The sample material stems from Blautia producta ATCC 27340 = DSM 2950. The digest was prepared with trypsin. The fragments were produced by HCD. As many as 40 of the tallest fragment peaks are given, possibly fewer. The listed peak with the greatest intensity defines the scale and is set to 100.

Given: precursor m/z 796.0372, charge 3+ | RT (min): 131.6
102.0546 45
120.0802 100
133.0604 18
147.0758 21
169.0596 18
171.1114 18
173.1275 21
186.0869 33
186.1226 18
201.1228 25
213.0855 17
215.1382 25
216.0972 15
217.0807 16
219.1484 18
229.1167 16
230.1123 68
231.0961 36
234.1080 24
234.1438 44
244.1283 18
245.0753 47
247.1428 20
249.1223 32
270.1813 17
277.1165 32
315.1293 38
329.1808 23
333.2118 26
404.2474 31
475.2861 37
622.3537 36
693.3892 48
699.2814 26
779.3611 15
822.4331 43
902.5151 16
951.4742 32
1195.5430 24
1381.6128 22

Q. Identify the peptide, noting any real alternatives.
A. GQEVTLTFEGEDEEEAFAAVSK [99%]

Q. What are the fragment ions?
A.
102.0546 imm. E
120.0802 imm. F
169.0596 b2-NH3
171.1114 int. AV
173.1275 int. VT-CO
186.0869 b2
201.1228 int. VT
215.1382 int. TL
217.0807 int. ED-CO
229.1167 int. EV
234.1438 y2
245.0753 int. ED
249.1223 int. TF
277.1165 int. FE
315.1293 b3
329.1808 int. AAVS
333.2118 y3
404.2474 y4
475.2861 y5
622.3537 y6
693.3892 y7
822.4331 y8
951.4742 y9
1195.5430 y11
1381.6128 y13